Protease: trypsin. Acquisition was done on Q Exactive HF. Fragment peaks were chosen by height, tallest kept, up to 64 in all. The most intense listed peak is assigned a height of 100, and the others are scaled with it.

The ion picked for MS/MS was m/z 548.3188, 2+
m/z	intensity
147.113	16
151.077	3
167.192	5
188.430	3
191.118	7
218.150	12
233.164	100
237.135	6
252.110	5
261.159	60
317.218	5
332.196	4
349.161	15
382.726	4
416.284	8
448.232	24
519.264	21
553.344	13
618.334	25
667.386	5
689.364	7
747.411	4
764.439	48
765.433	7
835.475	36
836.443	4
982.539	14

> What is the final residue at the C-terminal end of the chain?
K, lysine.

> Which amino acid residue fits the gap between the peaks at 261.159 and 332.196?
The separation is 71.037, consistent with alanine (A) at residue mass 71.037.

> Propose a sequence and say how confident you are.
IFAPNHVVAK (very high, 99%)

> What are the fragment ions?
147.113	y1
218.150	y2
317.218	y3
416.284	y4
553.344	y5
667.386	y6
764.439	y7
382.726	y7++
835.475	y8
982.539	y9
261.159	b2
332.196	b3
747.411	y7-NH3
233.164	a2
237.135	int(HV)
252.110	int(NH)
349.161	int(PNH)
448.232	int(PNHV)
618.334	int(PNHVVA)

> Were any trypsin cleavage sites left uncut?
No.

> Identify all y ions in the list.
y1, y2, y3, y4, y5, y6, y7, y8 and y9.